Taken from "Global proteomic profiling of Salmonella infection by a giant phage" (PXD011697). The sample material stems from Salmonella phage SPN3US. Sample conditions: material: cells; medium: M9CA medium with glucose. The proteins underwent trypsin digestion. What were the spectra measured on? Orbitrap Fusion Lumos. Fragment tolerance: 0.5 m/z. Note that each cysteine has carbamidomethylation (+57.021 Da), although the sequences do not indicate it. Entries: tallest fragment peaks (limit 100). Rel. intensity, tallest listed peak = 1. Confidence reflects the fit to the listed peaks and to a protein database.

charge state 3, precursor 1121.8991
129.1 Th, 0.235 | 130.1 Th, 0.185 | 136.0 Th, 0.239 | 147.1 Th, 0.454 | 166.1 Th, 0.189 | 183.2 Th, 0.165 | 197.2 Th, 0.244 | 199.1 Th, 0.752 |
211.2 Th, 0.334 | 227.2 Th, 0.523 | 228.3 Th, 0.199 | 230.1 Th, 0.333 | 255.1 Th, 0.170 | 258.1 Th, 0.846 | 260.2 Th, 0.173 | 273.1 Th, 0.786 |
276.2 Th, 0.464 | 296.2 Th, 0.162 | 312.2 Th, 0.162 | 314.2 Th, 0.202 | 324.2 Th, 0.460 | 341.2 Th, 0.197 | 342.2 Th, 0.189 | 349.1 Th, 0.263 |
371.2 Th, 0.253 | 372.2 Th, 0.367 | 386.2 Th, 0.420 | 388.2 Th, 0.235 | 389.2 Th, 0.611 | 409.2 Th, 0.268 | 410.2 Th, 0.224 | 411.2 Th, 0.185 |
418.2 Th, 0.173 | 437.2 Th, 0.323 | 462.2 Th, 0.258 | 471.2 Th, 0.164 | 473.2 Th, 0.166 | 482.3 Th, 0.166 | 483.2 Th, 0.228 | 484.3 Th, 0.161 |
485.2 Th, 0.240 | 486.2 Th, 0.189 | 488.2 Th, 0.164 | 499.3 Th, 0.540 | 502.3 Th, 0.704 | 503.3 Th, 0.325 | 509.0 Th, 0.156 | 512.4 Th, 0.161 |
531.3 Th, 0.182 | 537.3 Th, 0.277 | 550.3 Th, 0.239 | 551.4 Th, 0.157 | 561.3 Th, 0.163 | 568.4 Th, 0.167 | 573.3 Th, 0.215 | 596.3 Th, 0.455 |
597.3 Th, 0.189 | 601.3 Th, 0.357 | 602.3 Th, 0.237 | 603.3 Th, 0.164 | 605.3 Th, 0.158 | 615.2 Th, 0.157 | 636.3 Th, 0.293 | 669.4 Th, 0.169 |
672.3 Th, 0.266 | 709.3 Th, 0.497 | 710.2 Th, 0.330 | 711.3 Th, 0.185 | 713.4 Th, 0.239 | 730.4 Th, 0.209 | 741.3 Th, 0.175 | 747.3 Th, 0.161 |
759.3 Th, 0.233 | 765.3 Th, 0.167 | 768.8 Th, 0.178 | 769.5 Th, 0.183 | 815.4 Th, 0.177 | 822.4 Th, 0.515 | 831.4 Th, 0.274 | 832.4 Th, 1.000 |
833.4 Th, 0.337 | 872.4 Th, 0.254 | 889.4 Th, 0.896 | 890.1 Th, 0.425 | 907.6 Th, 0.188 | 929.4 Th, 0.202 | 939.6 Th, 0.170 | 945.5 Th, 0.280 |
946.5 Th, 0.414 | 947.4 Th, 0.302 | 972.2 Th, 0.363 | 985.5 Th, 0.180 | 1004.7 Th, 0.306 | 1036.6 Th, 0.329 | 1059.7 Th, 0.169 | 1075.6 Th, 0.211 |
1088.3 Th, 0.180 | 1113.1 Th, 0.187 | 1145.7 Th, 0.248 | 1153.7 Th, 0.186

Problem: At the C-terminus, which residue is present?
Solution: Lysine, symbol K.

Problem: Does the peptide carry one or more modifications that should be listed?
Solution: Yes: an acetaldehyde adduct on the N-terminus and oxidation on M2.

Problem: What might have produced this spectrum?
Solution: (+26)-VM(ox)VTSHLGRPTEGEYNEEFSLLPVVNYLK
Reliability: 90%

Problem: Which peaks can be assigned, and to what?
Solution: 147.1 y1 | 260.2 y2 | 537.3 y4 | 636.3 y5 | 832.4 y7 | 945.5 y8 | 1145.7 y10 | 890.1 y23+++ | 273.1 b2 | 372.2 b3 | 473.2 b4 | 349.1 b6++ | 512.4 b9++ | 768.8 b14++ | 907.6 b16++ | 972.2 b17++ | 1036.6 b18++ | 1153.7 b20++ | 129.1 y1-H2O | 815.4 y7-NH3 | 255.1 b2-H2O | 136.0 Imm-Y | 833.4 y7 13C

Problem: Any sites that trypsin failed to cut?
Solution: There are none.

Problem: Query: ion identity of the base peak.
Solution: The ion at m/z 832.4 is y7, corresponding to the last 7 residues (PVVNYLK), charge 1+.